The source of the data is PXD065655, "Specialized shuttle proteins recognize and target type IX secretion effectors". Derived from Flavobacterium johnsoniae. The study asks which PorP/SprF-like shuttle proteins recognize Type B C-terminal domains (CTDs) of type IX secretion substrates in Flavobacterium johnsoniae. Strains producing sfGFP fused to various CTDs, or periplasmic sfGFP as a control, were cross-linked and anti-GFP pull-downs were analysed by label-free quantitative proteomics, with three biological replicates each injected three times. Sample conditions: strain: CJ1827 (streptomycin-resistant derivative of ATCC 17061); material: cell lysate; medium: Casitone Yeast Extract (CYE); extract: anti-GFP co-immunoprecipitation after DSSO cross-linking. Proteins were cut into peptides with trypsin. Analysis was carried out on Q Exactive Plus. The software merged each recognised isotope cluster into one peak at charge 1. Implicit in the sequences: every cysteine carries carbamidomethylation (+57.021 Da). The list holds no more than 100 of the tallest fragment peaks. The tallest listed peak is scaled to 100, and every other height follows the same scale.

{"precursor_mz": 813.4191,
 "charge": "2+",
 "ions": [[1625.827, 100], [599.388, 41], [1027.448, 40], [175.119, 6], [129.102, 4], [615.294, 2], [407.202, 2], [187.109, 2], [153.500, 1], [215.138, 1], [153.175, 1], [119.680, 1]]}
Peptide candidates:
  SYRDAFTADPTLLR [possible]
Precursor neutral mass: 1624.824 Da
Ions assigned: 175.119 = y1, 599.388 = y5, 407.202 = b3, 1027.448 = b9, 1625.827 = parent, 215.138 = int(TL)